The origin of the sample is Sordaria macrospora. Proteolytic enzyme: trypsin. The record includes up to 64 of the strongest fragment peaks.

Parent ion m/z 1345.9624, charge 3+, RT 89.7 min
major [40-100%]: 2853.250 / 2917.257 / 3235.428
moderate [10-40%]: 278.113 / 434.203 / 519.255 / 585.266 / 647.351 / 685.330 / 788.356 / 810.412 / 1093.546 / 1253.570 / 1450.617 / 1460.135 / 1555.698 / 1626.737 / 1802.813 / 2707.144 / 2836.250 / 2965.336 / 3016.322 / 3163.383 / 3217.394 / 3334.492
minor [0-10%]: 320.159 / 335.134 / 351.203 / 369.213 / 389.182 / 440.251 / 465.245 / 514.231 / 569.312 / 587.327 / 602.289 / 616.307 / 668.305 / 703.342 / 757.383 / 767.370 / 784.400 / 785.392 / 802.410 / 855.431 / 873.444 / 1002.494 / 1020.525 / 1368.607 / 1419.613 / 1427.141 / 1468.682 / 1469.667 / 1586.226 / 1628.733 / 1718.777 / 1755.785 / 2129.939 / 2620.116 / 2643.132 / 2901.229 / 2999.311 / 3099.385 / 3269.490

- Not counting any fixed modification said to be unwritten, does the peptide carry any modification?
  Yes. The peptide carries the following: oxidation on M21 and carbamidomethylation on C28.

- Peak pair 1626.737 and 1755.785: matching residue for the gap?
  gap=129.048; residue=glutamate (E); residue mass=129.043

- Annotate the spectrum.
  519.255 y(4), 647.351 y(5) +K, 810.412 y(6) +Y, 1093.546 y(8) +PW, 1253.570 y(9) +C(cam), 1468.682 y(11) +TN, 1555.698 y(12) +S, 1626.737 y(13) +A, 1755.785 y(14) +E, 2129.939 y(17) +NM(ox)L, 2620.116 y(22), 2707.144 y(23) +S, 2917.257 y(25) +PI, 3016.322 y(26) +V, 3163.383 y(27) +F, 320.159 b(3) +VGY, 434.203 b(4) +N, 602.289 b(6) +PA, 703.342 b(7) +T, 802.410 b(8) +V, 873.444 b(9) +A, 1020.525 b(10) +F, 1450.617 y(25)-NH3 2+, 2999.311 y(26)-NH3, 3217.394 y(28)-NH3, 514.231 b(5)-NH3, 585.266 b(6)-NH3, 685.330 b(7)-H2O, 784.400 b(8)-H2O, 785.392 b(8)-NH3, 855.431 b(9)-H2O, 1002.494 b(10)-H2O, 278.113 YN internal, 335.134 GYN internal, 369.213 PATV internal, 440.251 PATVA internal, 616.307 PISGFN internal

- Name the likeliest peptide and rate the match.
  - VGYNPATVAFVPISGFNGDNM(ox)LEASTNC(cam)PWYKGWEK: firm, 99%

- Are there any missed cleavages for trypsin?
  Yes, 1; the enzyme did not cut after K32.

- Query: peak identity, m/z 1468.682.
  m/z 1468.682 is identified as y(11), representing the last 11 residues (TNCPWYKGWEK), charge 1+.

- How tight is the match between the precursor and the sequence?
  With a calculated m/z of 1345.9609, the error comes to +1.1 ppm.

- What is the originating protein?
  Elongation factor 1-alpha (TEF, Q09069), residues 180 to 215.